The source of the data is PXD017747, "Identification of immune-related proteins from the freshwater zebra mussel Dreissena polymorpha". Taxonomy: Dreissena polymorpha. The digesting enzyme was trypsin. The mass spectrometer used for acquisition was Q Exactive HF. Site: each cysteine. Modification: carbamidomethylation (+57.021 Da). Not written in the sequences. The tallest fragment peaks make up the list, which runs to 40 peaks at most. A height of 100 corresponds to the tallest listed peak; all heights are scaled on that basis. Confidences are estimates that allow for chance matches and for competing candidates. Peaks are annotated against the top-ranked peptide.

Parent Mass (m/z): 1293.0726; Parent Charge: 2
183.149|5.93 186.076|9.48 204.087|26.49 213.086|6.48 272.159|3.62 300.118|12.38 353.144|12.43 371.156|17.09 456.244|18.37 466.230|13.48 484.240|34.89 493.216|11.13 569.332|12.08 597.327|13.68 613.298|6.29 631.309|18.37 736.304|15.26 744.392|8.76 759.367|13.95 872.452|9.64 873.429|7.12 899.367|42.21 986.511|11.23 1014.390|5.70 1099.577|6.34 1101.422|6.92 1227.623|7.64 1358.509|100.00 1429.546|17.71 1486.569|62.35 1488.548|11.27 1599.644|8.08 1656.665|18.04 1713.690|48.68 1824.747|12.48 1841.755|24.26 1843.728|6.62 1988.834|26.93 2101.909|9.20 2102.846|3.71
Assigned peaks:
183.149,a2+
213.086,int. PD
272.159,int. SAL
300.118,int. PDS
371.156,int. PDSA
456.244,a5+
466.230,b5-H2O+
484.240,b5+
493.216,y4+
569.332,a6+
597.327,b6+
631.309,int. PDSALF
736.304,y7+
744.392,b7+
872.452,b8+
899.367,y8+
1014.390,y9+
1099.577,b11+
1101.422,y10+
1227.623,b13+
1358.509,y12+
1429.546,y13+
1486.569,y14+
1599.644,y15+
1656.665,y16+
1713.690,y17+
1824.747,y18-NH3+
1841.755,y18+
1988.834,y19+
2101.909,y20+
Proposed peptides:
#1 IPDSALFQGGIGAPCSDYGGECSAR, probability 99%
Mods: only the fixed ones | Molecular formula: C108H165N31O39S2 | Monoisotopic mass: 2584.1322 Da | Mass error: -0.6 ppm | Intensity explained: 85% | Cleavages seen: 14 of 24 | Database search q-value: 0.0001 | Measured neutral mass: 2584.131 Da | Residues the ladder does not order: I1-A5, P14-C15, G19-E21, C22-R25